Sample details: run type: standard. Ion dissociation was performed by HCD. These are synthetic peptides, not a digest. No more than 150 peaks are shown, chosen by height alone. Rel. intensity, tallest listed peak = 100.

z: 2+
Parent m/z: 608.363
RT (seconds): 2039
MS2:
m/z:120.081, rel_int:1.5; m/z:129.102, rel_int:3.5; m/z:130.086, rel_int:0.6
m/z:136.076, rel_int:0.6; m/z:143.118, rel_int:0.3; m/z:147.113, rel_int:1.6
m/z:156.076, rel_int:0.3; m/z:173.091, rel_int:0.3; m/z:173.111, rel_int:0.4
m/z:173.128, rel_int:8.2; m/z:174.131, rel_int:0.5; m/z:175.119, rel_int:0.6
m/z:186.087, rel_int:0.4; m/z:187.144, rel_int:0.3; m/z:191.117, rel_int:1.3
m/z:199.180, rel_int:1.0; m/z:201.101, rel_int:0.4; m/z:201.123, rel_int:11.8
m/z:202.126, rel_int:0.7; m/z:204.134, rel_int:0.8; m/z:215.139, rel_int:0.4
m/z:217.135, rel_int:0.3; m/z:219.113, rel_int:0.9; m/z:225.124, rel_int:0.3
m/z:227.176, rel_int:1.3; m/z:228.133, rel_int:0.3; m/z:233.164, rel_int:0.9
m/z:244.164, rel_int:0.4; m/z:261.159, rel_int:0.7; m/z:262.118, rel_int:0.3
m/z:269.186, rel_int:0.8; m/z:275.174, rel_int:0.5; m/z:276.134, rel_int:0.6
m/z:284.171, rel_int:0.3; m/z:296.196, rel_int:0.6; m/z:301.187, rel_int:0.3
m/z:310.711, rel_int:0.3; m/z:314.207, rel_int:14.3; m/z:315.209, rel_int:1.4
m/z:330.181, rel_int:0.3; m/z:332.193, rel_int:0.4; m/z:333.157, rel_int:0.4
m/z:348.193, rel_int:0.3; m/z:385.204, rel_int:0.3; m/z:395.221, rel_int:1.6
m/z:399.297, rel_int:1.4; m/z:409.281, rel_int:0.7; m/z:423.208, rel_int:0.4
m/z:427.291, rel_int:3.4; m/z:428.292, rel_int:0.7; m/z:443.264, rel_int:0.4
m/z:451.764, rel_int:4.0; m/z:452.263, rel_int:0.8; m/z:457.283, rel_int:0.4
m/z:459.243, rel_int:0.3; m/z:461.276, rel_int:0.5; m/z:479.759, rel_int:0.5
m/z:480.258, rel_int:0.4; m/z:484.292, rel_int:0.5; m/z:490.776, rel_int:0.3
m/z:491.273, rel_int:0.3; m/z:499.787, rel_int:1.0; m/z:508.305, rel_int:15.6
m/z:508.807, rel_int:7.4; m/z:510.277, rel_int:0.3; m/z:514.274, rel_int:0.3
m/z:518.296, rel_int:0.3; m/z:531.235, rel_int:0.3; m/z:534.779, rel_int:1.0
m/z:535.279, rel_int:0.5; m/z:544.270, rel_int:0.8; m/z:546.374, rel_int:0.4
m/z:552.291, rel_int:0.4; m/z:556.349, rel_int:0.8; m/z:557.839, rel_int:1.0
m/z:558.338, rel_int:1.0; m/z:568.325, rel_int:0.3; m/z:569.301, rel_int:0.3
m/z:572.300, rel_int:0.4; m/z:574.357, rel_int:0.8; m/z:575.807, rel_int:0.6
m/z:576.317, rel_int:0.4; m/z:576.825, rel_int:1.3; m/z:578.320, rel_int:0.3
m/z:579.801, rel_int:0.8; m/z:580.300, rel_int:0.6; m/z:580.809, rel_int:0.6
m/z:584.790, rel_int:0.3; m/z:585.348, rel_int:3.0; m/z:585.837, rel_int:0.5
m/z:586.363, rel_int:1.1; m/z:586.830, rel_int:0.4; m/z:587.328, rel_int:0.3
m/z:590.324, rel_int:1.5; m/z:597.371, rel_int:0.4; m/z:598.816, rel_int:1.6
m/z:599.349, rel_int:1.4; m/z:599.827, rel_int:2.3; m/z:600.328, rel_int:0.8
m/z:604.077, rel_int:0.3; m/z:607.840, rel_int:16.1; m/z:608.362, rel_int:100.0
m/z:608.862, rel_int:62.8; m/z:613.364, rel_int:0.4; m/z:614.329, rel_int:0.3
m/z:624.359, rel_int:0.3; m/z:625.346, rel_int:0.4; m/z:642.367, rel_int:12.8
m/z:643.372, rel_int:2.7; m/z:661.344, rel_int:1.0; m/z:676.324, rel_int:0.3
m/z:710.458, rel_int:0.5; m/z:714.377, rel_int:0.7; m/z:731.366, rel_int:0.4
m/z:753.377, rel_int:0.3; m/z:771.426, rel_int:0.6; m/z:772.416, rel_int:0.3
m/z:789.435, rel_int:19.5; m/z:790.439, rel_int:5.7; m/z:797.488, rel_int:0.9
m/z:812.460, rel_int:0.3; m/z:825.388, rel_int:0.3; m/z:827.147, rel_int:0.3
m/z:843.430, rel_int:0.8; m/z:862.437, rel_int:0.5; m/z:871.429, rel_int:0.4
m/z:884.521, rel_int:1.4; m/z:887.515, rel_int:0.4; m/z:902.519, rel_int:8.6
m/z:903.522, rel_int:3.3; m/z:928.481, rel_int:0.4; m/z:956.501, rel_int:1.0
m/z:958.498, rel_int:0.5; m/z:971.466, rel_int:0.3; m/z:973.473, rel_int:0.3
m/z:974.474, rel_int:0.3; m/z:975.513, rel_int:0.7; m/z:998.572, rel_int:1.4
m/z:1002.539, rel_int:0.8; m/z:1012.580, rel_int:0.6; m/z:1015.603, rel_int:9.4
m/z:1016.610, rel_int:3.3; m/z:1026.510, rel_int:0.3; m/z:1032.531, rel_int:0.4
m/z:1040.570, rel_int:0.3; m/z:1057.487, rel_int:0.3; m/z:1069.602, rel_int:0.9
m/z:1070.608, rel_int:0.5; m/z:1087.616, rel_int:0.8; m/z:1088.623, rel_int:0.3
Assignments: 120.081 is imm F | 129.102 is y1-18 | 130.086 is y1-17 | 147.113 is y1 | 173.128 is a2 | 174.131 is a2 M+1 | 186.087 is int GAG | 199.180 is int LL-28 | 201.123 is b2 | 202.126 is b2 M+1 | 204.134 is y2 | 227.176 is int LL | 233.164 is int LF-28 | 261.159 is int LF | 275.174 is y3 | 296.196 is b3-18 | 314.207 is b3 | 315.209 is b3 M+1 | 332.193 is y4 | 395.221 is y8^2+ | 399.297 is a4 | 409.281 is b4-18 | 427.291 is b4 | 428.292 is b4 M+1 | 451.764 is y9^2+ | 452.263 is y9^2+ M+1 | 499.787 is y10-17^2+ | 508.305 is y10^2+ | 508.807 is y10^2+ M+1 | 556.349 is b5-18 | 557.839 is y11^2+ | 558.338 is y11^2+ M+1 | 568.325 is y6-17 | 574.357 is b5 | 585.348 is y6 | 608.362 is precursor^2+ | 608.862 is precursor^2+ M+1 | 613.364 is b6-18 | 625.346 is y7-17 | 642.367 is y7 | 643.372 is y7 M+1 | 772.416 is y8-17 | 789.435 is y8 | 790.439 is y8 M+1 | 902.519 is y9 | 903.522 is y9 M+1 | 998.572 is y10-17 | 1015.603 is y10 | 1016.610 is y10 M+1
Best match: TVLLFGPRGAGK [secure]
Modifications: none | Elemental formula: C56H94N16O14 | Calculated monoisotopic mass: 1214.7135 Da | Bonds covered: 10 of 11 | Neutral mass: 1214.711 Da | Order not shown by the fragments: P7-R8